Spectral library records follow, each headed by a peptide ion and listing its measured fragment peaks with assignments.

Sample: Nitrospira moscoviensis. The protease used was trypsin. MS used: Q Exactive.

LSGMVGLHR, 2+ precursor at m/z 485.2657
70.065	78	?
72.081	16	imm(V)
72.376	41	?
72.381	16	?
75.254	9	?
76.413	8	?
84.081	25	?
86.096	100	imm(L/I)
92.904	10	?
110.071	14	imm(H)
120.080	8	?
123.361	7	?
129.102	14	?
147.111	9	?
153.582	11	?
158.060	9	?
166.061	10	?
170.059	13	?
173.070	9	?
173.128	14	a2
175.118	24	y1
178.199	8	?
184.169	33	?
209.038	11	?
229.365	7	?
234.096	7	?
240.134	17	b3-H2O
251.149	32	?
258.144	13	b3
301.003	9	?
301.034	12	?
340.329	9	?
377.194	8	?
402.242	9	?
406.181	8	?
410.513	9	?
448.182	8	?
482.278	16	y4
571.755	9	?
581.343	14	y5
769.407	11	y7
Estimated confidence: near certain

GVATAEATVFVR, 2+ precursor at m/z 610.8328
86.097	6	?
91.057	12	?
100.075	2	?
102.055	2	imm(E)
110.071	4	?
120.080	2	imm(F)
127.086	2	?
129.102	36	a2
136.075	3	?
143.117	2	?
145.096	9	?
149.044	4	?
155.080	6	?
157.096	26	b2
167.054	15	?
168.056	2	?
169.096	3	?
171.112	2	?
173.091	13	?
175.118	11	y1
178.052	3	?
183.076	2	?
183.112	5	?
201.086	4	?
212.101	2	?
221.083	7	?
225.042	2	?
226.117	5	?
228.133	9	b3
239.093	39	?
244.092	3	?
254.148	3	?
257.158	2	y2-NH3
268.976	2	?
274.185	2	y2
281.050	3	?
283.138	2	?
283.174	2	?
285.008	26	?
286.008	6	?
299.060	31	?
302.132	2	int TAE
303.019	4	?
311.169	5	b4-H2O
329.180	3	b4
344.974	5	?
354.212	2	?
355.067	100	?
373.078	8	?
382.206	2	b5-H2O
404.225	3	y3-NH3
415.034	8	?
418.992	12	?
421.255	7	y3
520.321	5	y4
621.366	9	y5
692.405	19	y6
803.430	3	y7-H2O
821.447	19	y7
865.470	3	?
892.481	17	y8
975.507	2	?
993.533	9	y9
1064.567	8	y10
Estimated confidence: near certain

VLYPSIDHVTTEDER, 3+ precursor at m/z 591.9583
127.049	6	?
129.102	32	?
130.085	12	?
136.075	99	imm(Y)
141.101	7	?
147.112	17	?
157.096	10	int PS-CO
157.132	12	?
158.091	5	y1-NH3
159.112	5	?
167.081	8	int PS-H2O
169.096	6	?
173.128	9	int SI-CO
175.118	33	y1
185.091	17	int PS
185.129	5	?
185.164	100	a2
187.070	6	?
187.107	9	?
201.122	9	int SI
209.139	5	int HV-CO
213.159	58	b2
226.118	7	?
233.127	10	int YP-CO
237.133	5	int HV
242.147	6	?
244.164	11	?
249.159	6	?
253.092	11	int DH
258.108	7	?
261.123	8	int YP
272.122	9	?
287.134	5	y2-NH3
304.126	7	?
304.160	94	y2
330.143	6	?
357.249	9	?
413.202	18	int PSID
419.187	8	y3
425.212	6	?
493.731	10	y8^2
522.262	5	?
550.260	19	int PSIDH
552.269	7	?
574.289	5	?
599.385	8	?
607.787	4	y10^2
649.282	10	y5
651.303	13	y11^2
684.331	7	?
690.823	11	y12-H2O^2
699.825	33	y12^2
709.389	5	?
750.323	48	y6
767.407	12	?
781.360	12	y13^2
849.393	33	y7
882.420	15	?
883.435	5	?
961.401	6	?
986.452	24	y8
1095.500	6	?
1101.483	18	y9
1301.595	9	y11
Estimated confidence: near certain

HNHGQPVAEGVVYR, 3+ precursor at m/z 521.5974
110.071	36	imm(H)
110.145	8	?
117.588	9	?
120.080	13	?
129.102	52	?
130.086	16	?
130.277	9	?
133.733	9	?
136.075	15	imm(Y)
136.236	7	?
139.254	8	?
147.112	19	?
149.044	20	?
158.091	15	y1-NH3
167.055	58	?
169.052	14	?
169.133	45	?
175.119	48	y1
185.165	8	?
197.128	14	?
199.179	10	?
199.978	8	?
209.038	9	?
216.096	27	?
219.149	11	?
223.063	16	?
223.598	9	b4^2
225.041	10	?
241.094	8	?
247.141	8	?
252.107	10	b2
260.193	10	?
273.630	18	?
276.154	52	?
287.627	32	b5^2
299.060	88	?
301.024	12	?
301.057	100	?
327.641	13	b6-NH3^2
329.183	9	?
336.153	25	b6^2
344.976	11	?
346.973	24	?
361.027	9	?
371.158	11	b3-H2O
371.689	14	?
385.687	9	b7^2
406.184	12	?
417.034	14	?
418.995	38	?
470.366	11	?
536.119	9	?
574.246	56	b5
593.338	27	y5
617.360	15	?
716.422	16	?
722.385	23	y6
793.415	55	y7
796.377	9	?
829.516	11	?
892.484	10	y8
Estimated confidence: near certain